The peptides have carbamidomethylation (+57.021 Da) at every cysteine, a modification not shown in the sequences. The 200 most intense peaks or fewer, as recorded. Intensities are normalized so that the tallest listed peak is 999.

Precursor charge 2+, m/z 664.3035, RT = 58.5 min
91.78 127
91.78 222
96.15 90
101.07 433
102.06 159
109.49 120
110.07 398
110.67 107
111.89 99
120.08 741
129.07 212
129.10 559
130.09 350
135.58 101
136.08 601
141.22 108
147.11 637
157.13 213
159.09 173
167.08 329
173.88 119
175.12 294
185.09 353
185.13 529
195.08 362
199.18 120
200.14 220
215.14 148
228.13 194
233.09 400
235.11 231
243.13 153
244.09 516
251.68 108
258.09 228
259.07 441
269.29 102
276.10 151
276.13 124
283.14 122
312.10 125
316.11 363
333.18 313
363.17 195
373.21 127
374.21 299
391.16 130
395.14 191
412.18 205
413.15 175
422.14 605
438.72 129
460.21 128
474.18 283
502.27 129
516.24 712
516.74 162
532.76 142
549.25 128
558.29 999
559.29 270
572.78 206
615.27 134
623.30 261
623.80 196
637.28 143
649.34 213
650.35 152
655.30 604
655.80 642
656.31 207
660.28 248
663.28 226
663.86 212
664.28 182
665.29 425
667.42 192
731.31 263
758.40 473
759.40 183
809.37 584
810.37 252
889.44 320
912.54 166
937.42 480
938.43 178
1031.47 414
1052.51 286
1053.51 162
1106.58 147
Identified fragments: y1 = 147.11; y3 = 333.18; y5 = 558.29; y7 = 758.40; y8 = 889.44; y9 = 1052.51; b2 = 276.10; y1-H2O = 129.10; y1-NH3 = 130.09; b2-H2O = 258.09; b2-NH3 = 259.07; b3-NH3 = 422.14; a1 = 101.07; precursor-H2O²⁺ = 655.30; precursor-NH3²⁺ = 655.80; int PQG = 283.14; int PQGE = 412.18; immonium E = 102.06; immonium Y = 136.08; y5+i = 559.29; y7+i = 759.40; y9+i = 1053.51
Candidate: QM[Oxidation]YMSLPQGEK
Est. probability: 99%
Modifications: oxidation on M2; Monoisotopic mass: 1326.5948 Da; Backbone bonds with an ion: 6 of 10; Neutral mass: 1326.592 Da; Order not fixed by the main ion series: Q1-M2, S5-L6, P7-Q8, G9-E10

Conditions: Biological source: Mus musculus. Frozen retinas ground in liquid nitrogen, lysed in SDC buffer, reduced with TCEP, alkylated with chloroacetamide, digested with Lys-C and trypsin, desalted on C18; label-free DDA LC-MS/MS on Q Exactive, MaxQuant/MaxLFQ quantification. Sample conditions: material: retina; genotype: wild type; health: healthy; time: postnatal day 38; setting: dark rearing to postnatal day 28, then cyclic light rearing for 9 days; sex: female. Protease: trypsin. How were the spectra acquired? On Q Exactive, using HCD.